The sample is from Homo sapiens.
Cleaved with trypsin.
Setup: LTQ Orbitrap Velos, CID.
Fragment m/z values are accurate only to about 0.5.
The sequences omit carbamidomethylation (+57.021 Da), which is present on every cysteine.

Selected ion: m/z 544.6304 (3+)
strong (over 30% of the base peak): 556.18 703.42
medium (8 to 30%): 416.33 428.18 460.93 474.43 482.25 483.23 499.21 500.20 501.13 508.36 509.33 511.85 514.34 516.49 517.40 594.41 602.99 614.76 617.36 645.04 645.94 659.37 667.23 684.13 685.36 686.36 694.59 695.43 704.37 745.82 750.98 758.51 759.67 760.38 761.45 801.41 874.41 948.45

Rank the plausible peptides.
LLDR[Label:13C(6)]LPSFQQSCR[Label:13C(6)], confident, 99%

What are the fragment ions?
- 428.18: y3
- 556.18: y4
- 684.13: y5
- 416.33: y6++
- 508.36: y8++
- 645.94: y10++
- 703.42: y11++
- 760.38: y12++
- 617.36: b5
- 801.41: b7
- 948.45: b8
- 602.99: b10++
- 667.23: y5-NH3

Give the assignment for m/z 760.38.
What appears at m/z 760.38 is y12++, namely the last 12 residues (LDRLPSFQQSCR), charge 2+.

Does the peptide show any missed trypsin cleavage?
None were missed.

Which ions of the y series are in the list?
y3, y4, y5, y6, y8, y10, y11 and y12.

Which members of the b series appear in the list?
b5, b7, b8 and b10.